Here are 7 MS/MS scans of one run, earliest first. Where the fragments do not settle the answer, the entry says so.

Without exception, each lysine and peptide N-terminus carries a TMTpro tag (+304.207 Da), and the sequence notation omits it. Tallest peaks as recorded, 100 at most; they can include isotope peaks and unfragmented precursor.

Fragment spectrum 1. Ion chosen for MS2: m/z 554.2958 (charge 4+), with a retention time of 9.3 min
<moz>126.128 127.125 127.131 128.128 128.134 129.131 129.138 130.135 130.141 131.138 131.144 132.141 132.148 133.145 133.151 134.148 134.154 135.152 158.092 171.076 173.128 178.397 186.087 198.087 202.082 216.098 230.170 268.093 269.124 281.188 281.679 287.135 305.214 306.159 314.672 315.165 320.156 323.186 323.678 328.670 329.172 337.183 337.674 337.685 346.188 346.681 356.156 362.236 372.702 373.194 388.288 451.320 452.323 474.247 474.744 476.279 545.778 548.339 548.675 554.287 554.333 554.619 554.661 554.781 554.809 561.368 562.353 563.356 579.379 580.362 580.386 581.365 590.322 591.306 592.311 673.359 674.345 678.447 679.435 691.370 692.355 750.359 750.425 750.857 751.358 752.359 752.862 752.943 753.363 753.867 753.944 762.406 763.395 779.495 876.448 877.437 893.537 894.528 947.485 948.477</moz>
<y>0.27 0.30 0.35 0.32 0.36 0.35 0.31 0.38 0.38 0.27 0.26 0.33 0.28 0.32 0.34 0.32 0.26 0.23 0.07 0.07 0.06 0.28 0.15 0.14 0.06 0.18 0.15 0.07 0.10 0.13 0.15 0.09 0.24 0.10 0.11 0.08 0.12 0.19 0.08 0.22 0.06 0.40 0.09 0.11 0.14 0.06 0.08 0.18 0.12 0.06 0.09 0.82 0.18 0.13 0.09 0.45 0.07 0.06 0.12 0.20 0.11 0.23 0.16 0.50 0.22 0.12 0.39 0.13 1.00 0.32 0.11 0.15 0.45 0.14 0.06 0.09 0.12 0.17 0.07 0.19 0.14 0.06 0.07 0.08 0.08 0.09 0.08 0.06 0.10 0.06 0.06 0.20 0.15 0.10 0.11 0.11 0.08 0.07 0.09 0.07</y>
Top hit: GNNTANATN(+0.98)SANTVQK (about even) or GNNTANATNSAN(+0.98)TVQK (less likely)
Ions assigned, taking the likeliest candidate: 451.320 [y1], 579.379 [y2], 678.447 [y3], 779.495 [y4], 893.537 [y5], 362.236 [b1], 476.279 [b2], 590.322 [b3], 691.370 [b4], 762.406 [b5], 876.448 [b6], 947.485 [b7], 561.368 [y2-H2O], 562.353 [y2-NH3], 281.679 [y2-NH3++], 673.359 [b4-H2O], 674.345 [b4-NH3], 269.124 [int. NTA-H2O], 287.135 [int. NTA], 315.165 [int. NTV], 305.214 [cleaved tag], 126.128 [reporter], 127.125 [reporter], 127.131 [reporter], 128.128 [reporter], 128.134 [reporter], 129.131 [reporter], 129.138 [reporter], 130.135 [reporter], 130.141 [reporter], 131.138 [reporter], 131.144 [reporter], 132.141 [reporter], 132.148 [reporter], 133.145 [reporter], 133.151 [reporter], 134.148 [reporter], 134.154 [reporter], 135.152 [reporter], 452.323 [y1 13C], 563.356 [y2-NH3 13C], 580.386 [y2 13C]

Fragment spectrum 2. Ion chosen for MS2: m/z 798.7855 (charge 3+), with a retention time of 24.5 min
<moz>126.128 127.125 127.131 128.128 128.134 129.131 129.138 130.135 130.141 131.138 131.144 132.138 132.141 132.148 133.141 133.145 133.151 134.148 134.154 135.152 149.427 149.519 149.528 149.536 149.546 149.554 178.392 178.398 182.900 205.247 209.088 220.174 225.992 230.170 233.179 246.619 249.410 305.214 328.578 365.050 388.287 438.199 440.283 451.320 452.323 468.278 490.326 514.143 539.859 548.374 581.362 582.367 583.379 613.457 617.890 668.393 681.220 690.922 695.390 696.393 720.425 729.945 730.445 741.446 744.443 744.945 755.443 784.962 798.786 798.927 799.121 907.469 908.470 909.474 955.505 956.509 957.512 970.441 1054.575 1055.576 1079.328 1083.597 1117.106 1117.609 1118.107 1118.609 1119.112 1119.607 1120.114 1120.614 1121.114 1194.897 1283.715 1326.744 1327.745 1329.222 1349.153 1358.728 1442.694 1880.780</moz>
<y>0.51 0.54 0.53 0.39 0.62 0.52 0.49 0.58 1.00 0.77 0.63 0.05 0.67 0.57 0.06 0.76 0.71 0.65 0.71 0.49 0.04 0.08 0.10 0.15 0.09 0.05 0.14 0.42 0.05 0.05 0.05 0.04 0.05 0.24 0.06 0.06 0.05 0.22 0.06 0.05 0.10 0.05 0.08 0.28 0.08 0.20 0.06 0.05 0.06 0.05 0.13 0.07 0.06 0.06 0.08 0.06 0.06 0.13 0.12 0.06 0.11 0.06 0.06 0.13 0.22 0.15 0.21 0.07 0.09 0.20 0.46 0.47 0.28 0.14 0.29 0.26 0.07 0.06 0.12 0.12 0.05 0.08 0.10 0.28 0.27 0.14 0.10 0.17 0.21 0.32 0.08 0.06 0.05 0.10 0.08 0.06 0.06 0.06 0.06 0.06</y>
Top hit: YLSTADVKPDEDK with an M+1 precursor (almost certain)
Ions assigned: 451.320 [y1], 695.390 [y3], 907.469 [y5], 468.278 [b1], 581.362 [b2], 668.393 [b3], 955.505 [b6], 1054.575 [b7], 440.283 [a1], 305.214 [cleaved tag], 126.128 [reporter], 127.125 [reporter], 127.131 [reporter], 128.128 [reporter], 128.134 [reporter], 129.131 [reporter], 129.138 [reporter], 130.135 [reporter], 130.141 [reporter], 131.138 [reporter], 131.144 [reporter], 132.138 [reporter], 132.141 [reporter], 132.148 [reporter], 133.141 [reporter], 133.145 [reporter], 133.151 [reporter], 134.148 [reporter], 134.154 [reporter], 135.152 [reporter], 452.323 [y1 13C], 582.367 [b2 13C], 696.393 [y3 13C], 908.470 [y5 13C], 909.474 [y5 13C2], 956.509 [b6 13C], 957.512 [b6 13C2], 1055.576 [b7 13C]

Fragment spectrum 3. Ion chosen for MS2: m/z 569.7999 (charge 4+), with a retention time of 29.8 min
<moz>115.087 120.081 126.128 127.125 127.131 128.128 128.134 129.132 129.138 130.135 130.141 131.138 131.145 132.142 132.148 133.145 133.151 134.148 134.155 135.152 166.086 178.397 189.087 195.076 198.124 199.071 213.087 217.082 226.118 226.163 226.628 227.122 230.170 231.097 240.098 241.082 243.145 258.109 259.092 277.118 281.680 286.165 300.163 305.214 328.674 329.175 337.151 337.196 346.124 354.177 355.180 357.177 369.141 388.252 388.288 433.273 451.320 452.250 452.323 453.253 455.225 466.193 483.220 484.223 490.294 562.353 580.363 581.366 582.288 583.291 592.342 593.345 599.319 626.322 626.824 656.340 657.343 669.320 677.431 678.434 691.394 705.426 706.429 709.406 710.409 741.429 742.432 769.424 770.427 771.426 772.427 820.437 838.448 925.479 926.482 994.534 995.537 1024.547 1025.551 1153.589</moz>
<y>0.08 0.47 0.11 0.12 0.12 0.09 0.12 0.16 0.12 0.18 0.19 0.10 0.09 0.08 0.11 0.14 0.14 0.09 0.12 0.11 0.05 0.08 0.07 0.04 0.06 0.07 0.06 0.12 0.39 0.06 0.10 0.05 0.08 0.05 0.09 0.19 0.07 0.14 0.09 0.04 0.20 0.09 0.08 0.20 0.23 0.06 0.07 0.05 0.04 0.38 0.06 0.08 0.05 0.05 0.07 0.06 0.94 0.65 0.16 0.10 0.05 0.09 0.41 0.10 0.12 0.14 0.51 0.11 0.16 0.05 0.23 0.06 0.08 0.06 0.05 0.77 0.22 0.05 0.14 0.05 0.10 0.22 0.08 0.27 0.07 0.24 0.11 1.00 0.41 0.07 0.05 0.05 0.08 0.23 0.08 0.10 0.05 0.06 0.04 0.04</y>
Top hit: M(+15.99)FGLPQQEVSEEEK with an M+1 precursor (almost certain)
Ions assigned: 451.320 [y1], 226.163 [y1++], 580.363 [y2], 709.406 [y3], 838.448 [y4], 925.479 [y5], 1024.547 [y6], 1153.589 [y7], 452.250 [b1], 599.319 [b2], 656.340 [b3], 769.424 [b4], 994.534 [b6], 562.353 [y2-H2O], 281.680 [y2-H2O++], 691.394 [y3-H2O], 820.437 [y4-H2O], 592.342 [b3-CH4SO], 705.426 [b4-CH4SO], 741.429 [a4], 189.087 [int. SE-CO], 198.124 [int. PQ-CO], 199.071 [int. SE-H2O], 217.082 [int. SE], 226.118 [int. PQ], 231.097 [int. EE-CO], 240.098 [int. QE-H2O], 241.082 [int. EE-H2O], 258.109 [int. QE], 259.092 [int. EE], 346.124 [int. SEE], 354.177 [int. PQQ], 357.177 [int. QEV], 483.220 [int. PQQE], 582.288 [int. PQQEV], 669.320 [int. PQQEVS], 120.081 [imm(F)], 305.214 [cleaved tag], 126.128 [reporter], 127.125 [reporter], 127.131 [reporter], 128.128 [reporter], 128.134 [reporter], 129.132 [reporter], 129.138 [reporter], 130.135 [reporter], 130.141 [reporter], 131.138 [reporter], 131.145 [reporter], 132.142 [reporter], 132.148 [reporter], 133.145 [reporter], 133.151 [reporter], 134.148 [reporter], 134.155 [reporter], 135.152 [reporter], 227.122 [int. PQ 13C], 355.180 [int. PQQ 13C], 452.323 [y1 13C], 453.253 [b1 13C], 484.223 [int. PQQE 13C], 581.366 [y2 13C], 583.291 [int. PQQEV 13C], 593.345 [b3-CH4SO 13C], 657.343 [b3 13C], 706.429 [b4-CH4SO 13C], 710.409 [y3 13C], 742.432 [a4 13C], 770.427 [b4 13C], 771.426 [b4 13C2], 772.427 [b4 13C3], 926.482 [y5 13C], 995.537 [b6 13C], 1025.551 [y6 13C]

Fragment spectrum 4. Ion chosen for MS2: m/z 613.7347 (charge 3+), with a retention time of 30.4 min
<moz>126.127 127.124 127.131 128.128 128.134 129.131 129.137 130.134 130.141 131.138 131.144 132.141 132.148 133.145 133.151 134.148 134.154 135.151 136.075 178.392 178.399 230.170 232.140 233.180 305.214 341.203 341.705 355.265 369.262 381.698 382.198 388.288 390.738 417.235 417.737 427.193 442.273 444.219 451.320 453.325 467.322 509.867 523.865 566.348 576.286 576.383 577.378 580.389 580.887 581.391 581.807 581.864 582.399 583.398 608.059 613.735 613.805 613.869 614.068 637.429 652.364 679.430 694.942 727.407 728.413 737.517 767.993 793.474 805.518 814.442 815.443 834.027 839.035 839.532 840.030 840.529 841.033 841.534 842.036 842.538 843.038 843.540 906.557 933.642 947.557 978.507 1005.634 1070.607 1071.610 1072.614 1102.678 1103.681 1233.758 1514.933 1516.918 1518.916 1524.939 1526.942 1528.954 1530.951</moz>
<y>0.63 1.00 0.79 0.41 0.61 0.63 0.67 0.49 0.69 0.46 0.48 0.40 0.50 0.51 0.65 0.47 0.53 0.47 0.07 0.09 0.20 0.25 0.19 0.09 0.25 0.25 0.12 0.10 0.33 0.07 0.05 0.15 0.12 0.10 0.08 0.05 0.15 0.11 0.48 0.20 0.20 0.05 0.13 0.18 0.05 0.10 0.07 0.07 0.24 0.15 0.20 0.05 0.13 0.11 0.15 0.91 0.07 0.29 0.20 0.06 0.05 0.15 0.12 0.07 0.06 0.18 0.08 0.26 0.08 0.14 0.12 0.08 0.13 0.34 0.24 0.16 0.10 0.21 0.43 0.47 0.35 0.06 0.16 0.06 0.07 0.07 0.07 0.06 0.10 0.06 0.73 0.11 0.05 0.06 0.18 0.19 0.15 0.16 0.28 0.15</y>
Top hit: KPVLNLDK (almost certain)
Ions assigned: 451.320 [y1], 566.348 [y2], 679.430 [y3], 793.474 [y4], 906.557 [y5], 1005.634 [y6], 1102.678 [y7], 737.517 [b1], 369.262 [b1++], 933.642 [b3], 467.322 [b3++], 523.865 [b4++], 580.887 [b5++], 637.429 [b6++], 694.942 [b7++], 608.059 [prec-NH3+++], 613.735 [prec+++], 652.364 [int. PVLNLD], 305.214 [cleaved tag], 126.127 [reporter], 127.124 [reporter], 127.131 [reporter], 128.128 [reporter], 128.134 [reporter], 129.131 [reporter], 129.137 [reporter], 130.134 [reporter], 130.141 [reporter], 131.138 [reporter], 131.144 [reporter], 132.141 [reporter], 132.148 [reporter], 133.145 [reporter], 133.151 [reporter], 134.148 [reporter], 134.154 [reporter], 135.151 [reporter], 581.391 [b5++ 13C], 614.068 [prec+++ 13C], 1103.681 [y7 13C]

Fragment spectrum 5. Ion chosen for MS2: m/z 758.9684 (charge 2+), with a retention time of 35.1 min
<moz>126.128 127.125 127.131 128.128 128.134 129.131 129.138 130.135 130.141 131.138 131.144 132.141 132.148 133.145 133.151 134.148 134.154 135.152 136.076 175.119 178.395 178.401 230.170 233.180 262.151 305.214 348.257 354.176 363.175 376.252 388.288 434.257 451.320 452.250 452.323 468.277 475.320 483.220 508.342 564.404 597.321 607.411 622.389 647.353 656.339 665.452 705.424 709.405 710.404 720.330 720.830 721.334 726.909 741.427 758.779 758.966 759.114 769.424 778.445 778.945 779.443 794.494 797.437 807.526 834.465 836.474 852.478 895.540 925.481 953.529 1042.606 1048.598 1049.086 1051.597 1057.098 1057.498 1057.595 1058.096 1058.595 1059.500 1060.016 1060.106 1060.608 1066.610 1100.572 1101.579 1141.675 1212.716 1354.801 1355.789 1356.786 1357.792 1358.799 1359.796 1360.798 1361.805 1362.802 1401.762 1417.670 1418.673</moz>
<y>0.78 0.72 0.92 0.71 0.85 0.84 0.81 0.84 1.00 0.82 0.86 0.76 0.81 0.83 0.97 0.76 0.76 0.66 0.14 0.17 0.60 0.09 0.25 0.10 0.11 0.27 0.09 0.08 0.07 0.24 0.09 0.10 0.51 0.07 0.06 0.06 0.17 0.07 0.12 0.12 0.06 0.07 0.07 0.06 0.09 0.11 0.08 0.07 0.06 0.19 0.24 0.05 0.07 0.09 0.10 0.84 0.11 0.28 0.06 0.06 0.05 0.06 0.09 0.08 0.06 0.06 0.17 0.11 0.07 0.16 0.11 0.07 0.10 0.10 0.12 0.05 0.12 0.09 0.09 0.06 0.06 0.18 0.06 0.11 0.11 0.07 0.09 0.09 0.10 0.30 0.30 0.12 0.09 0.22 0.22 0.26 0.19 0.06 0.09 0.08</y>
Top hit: AVFTETLK (almost certain)
Ions assigned: 451.320 [y1], 564.404 [y2], 665.452 [y3], 794.494 [y4], 895.540 [y5], 1042.606 [y6], 1141.675 [y7], 376.252 [b1], 475.320 [b2], 622.389 [b3], 852.478 [b5], 953.529 [b6], 1066.610 [b7], 705.424 [b4-H2O], 834.465 [b5-H2O], 1048.598 [b7-H2O], 348.257 [a1], 758.966 [prec++], 305.214 [cleaved tag], 126.128 [reporter], 127.125 [reporter], 127.131 [reporter], 128.128 [reporter], 128.134 [reporter], 129.131 [reporter], 129.138 [reporter], 130.135 [reporter], 130.141 [reporter], 131.138 [reporter], 131.144 [reporter], 132.141 [reporter], 132.148 [reporter], 133.145 [reporter], 133.151 [reporter], 134.148 [reporter], 134.154 [reporter], 135.152 [reporter], 452.323 [y1 13C]

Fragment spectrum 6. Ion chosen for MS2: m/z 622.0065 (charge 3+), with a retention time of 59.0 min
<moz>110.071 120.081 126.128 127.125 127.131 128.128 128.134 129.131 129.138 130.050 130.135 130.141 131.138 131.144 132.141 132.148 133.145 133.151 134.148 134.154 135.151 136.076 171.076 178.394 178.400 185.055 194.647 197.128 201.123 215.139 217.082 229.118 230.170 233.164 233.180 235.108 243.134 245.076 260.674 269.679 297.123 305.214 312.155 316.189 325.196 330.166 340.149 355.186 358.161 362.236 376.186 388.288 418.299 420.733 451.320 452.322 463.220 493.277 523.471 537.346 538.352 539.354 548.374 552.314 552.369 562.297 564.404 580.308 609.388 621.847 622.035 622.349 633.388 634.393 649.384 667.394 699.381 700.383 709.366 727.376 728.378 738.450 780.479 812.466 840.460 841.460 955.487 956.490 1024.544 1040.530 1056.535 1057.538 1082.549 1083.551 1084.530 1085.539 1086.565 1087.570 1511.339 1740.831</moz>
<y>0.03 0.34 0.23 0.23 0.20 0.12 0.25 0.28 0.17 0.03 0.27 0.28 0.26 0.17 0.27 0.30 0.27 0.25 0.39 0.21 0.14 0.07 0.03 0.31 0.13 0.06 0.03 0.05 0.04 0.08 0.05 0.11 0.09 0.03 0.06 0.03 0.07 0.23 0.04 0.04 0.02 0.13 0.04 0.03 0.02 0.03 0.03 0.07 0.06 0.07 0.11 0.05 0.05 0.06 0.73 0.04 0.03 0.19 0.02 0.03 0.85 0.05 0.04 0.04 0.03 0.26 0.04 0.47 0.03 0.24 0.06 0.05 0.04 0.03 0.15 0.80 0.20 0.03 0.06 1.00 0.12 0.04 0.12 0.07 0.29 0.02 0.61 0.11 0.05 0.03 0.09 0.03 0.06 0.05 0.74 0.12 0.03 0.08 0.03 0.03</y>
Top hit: GMSFLDEIESK (almost certain)
Ions assigned: 451.320 [y1], 538.352 [y2], 269.679 [y2++], 667.394 [y3], 780.479 [y4], 1024.544 [y6], 362.236 [b1], 493.277 [b2], 580.308 [b3], 727.376 [b4], 840.460 [b5], 955.487 [b6], 1084.530 [b7], 260.674 [y2-H2O++], 649.384 [y3-H2O], 325.196 [y3-H2O++], 562.297 [b3-H2O], 709.366 [b4-H2O], 552.314 [a3], 699.381 [a4], 812.466 [a5], 1056.535 [a7], 201.123 [int. LD-CO], 215.139 [int. EI-CO], 217.082 [int. ES], 229.118 [int. LD], 235.108 [int. SF], 243.134 [int. EI], 245.076 [int. DE], 312.155 [int. IES-H2O], 330.166 [int. IES], 340.149 [int. LDE-H2O], 358.161 [int. LDE], 376.186 [int. FLD], 463.220 [int. SFLD], 120.081 [imm(F)], 305.214 [cleaved tag], 126.128 [reporter], 127.125 [reporter], 127.131 [reporter], 128.128 [reporter], 128.134 [reporter], 129.131 [reporter], 129.138 [reporter], 130.135 [reporter], 130.141 [reporter], 131.138 [reporter], 131.144 [reporter], 132.141 [reporter], 132.148 [reporter], 133.145 [reporter], 133.151 [reporter], 134.148 [reporter], 134.154 [reporter], 135.151 [reporter], 452.322 [y1 13C], 539.354 [y2 13C], 700.383 [a4 13C], 728.378 [b4 13C], 841.460 [b5 13C], 956.490 [b6 13C], 1057.538 [a7 13C], 1085.539 [b7 13C]

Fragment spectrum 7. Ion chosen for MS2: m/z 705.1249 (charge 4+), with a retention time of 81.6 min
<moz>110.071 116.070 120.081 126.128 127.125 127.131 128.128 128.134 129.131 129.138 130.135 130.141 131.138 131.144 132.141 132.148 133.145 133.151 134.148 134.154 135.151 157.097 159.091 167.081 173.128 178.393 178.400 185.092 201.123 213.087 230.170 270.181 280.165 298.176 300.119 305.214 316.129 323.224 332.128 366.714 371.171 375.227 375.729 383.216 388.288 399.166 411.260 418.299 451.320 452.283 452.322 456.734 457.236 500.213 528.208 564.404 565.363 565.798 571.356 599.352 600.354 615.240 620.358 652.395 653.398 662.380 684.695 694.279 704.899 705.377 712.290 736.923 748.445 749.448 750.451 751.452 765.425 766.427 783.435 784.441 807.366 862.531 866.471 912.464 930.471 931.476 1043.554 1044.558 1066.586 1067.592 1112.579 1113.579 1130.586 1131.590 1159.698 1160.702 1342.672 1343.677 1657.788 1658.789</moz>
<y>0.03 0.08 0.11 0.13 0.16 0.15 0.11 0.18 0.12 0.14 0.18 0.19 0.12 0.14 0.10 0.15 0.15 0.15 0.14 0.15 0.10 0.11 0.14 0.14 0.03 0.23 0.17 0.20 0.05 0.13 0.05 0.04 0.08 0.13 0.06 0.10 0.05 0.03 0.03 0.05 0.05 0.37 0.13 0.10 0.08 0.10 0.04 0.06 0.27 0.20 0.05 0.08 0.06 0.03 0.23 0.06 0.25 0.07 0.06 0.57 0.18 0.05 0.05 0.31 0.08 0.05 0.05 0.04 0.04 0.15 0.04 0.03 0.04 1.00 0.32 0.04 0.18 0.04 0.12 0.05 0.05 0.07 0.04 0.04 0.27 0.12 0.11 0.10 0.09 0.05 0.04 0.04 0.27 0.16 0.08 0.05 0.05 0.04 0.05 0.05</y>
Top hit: FFPSM(+15.99)ISPDWEPSIIPSNK with an M+1 precursor (almost certain)
Ions assigned: 451.320 [y1], 565.363 [y2], 652.395 [y3], 749.448 [y4], 375.227 [y4++], 862.531 [y5], 1159.698 [y8], 452.283 [b1], 599.352 [b2], 783.435 [b4], 930.471 [b5], 1043.554 [b6], 1130.586 [b7], 1342.672 [b9], 1657.788 [b11], 366.714 [y4-NH3++], 765.425 [b4-H2O], 866.471 [b5-CH4SO], 912.464 [b5-H2O], 1066.586 [b7-CH4SO], 1112.579 [b7-H2O], 571.356 [a2], 157.097 [int. PS-CO], 167.081 [int. PS-H2O], 173.128 [int. IS-CO], 185.092 [int. PS], 201.123 [int. IS], 213.087 [int. PD], 280.165 [int. ISP-H2O], 298.176 [int. ISP], 300.119 [int. SPD], 316.129 [int. WE], 332.128 [int. PSM(+15.99)], 399.166 [int. PDW], 411.260 [int. PSII], 500.213 [int. WEPS], 528.208 [int. PDWE], 712.290 [int. PDWEPS], 120.081 [imm(F)], 159.091 [imm(W)], 305.214 [cleaved tag], 126.128 [reporter], 127.125 [reporter], 127.131 [reporter], 128.128 [reporter], 128.134 [reporter], 129.131 [reporter], 129.138 [reporter], 130.135 [reporter], 130.141 [reporter], 131.138 [reporter], 131.144 [reporter], 132.141 [reporter], 132.148 [reporter], 133.145 [reporter], 133.151 [reporter], 134.148 [reporter], 134.154 [reporter], 135.151 [reporter], 375.729 [y4++ 13C], 452.322 [y1 13C], 600.354 [b2 13C], 653.398 [y3 13C], 750.451 [y4 13C], 751.452 [y4 13C2], 766.427 [b4-H2O 13C], 784.441 [b4 13C], 931.476 [b5 13C], 1044.558 [b6 13C], 1067.592 [b7-CH4SO 13C], 1113.579 [b7-H2O 13C], 1131.590 [b7 13C], 1160.702 [y8 13C], 1343.677 [b9 13C], 1658.789 [b11 13C]

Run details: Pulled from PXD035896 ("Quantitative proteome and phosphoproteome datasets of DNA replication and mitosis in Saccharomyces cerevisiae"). The sample material stems from Saccharomyces cerevisiae. The study profiles proteome and phosphoproteome changes during S-phase progression and mitotic arrest in budding yeast. Triplicate cultures were synchronized in G1 with alpha factor and released into fresh medium (harvested at 30 and 40 min, early and late S-phase) or into nocodazole (harvested at 90 min, mitotic arrest). Samples were multiplexed with TMT isobaric tags. Cells harvested by centrifugation, rinsed with 20% TCA, digested, TMT-labelled and multiplexed; proteome and phosphopeptide-enriched fractions analysed on Orbitrap Fusion Lumos and Orbitrap Eclipse. The sample: strain: W303; material: cells; genotype: wild type; medium: YEPD (yeast extract, peptone, glucose); method: TMT isobaric labelling. Protease: trypsin. The experiment used HCD for fragmentation.